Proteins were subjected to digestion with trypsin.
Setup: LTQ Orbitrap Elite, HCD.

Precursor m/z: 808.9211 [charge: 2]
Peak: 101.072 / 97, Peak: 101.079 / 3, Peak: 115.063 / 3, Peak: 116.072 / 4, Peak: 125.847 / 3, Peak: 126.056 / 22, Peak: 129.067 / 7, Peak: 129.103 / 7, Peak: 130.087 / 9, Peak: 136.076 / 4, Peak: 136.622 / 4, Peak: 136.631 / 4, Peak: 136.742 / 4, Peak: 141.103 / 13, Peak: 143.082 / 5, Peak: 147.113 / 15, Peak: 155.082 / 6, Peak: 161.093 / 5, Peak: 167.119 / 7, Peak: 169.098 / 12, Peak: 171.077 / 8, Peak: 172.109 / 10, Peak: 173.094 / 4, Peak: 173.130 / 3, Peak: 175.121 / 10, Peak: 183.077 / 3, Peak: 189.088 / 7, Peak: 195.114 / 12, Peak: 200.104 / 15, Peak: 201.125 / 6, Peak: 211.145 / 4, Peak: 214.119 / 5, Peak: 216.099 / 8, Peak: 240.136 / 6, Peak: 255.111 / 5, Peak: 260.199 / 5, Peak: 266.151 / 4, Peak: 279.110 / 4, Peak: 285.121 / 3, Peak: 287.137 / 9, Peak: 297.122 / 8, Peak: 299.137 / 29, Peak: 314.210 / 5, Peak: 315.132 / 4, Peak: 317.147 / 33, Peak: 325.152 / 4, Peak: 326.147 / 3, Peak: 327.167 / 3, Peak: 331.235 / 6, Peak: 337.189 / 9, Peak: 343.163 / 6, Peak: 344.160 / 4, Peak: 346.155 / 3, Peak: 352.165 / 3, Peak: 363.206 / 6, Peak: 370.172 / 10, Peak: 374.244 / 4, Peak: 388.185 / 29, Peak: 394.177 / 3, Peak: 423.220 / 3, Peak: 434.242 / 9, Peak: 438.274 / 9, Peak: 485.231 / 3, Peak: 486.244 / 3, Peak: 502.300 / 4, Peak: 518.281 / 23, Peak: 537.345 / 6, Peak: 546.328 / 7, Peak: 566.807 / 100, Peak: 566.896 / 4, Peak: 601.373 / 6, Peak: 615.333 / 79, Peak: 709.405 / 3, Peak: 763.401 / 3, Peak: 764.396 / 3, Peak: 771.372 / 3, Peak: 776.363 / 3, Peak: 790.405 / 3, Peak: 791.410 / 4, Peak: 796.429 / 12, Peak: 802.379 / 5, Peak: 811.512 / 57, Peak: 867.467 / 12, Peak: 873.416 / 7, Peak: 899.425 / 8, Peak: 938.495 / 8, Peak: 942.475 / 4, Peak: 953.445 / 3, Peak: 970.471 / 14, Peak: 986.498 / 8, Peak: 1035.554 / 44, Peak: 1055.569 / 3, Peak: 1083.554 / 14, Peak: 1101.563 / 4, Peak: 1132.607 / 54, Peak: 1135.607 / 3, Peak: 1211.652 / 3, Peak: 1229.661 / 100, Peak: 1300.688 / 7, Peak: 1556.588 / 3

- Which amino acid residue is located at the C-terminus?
  It is lysine (K).

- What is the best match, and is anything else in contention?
  TSQAPPPAASYSQAIK, 99%

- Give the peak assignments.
  101.072: Q immonium; 129.103: y1-H2O; 130.087: y1-NH3; 136.076: Y immonium; 141.103: int(AP-CO); 143.082: int(AA); 147.113: y1; 161.093: a2; 167.119: int(PP-CO); 169.098: int(AP); 171.077: b2-H2O; 172.109: int(QA-CO); 189.088: b2; 195.114: int(PP); 200.104: int(QA); 216.099: int(SQ); 240.136: int(PAA); 260.199: y2; 266.151: int(APP); 287.137: int(SQA); 299.137: b3-H2O; 314.210: y3-NH3; 317.147: b3; 327.167: int(PAAS); 331.235: y3; 337.189: int(PPAA); 363.206: int(APPP); 370.172: b4-H2O; 388.185: b4; 434.242: int(PPPAA); 518.281: y10++; 546.328: y5; 566.807: y11++; 615.333: y12++; 796.429: y7; 867.467: y8; 938.495: y9; 1035.554: y10; 1132.607: y11; 1211.652: y12-H2O; 1229.661: y12; 1300.688: y13

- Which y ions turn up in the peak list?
  y1, y2, y3, y5, y7, y8, y9, y10, y11, y12 and y13.

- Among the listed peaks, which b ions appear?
  b2, b3 and b4.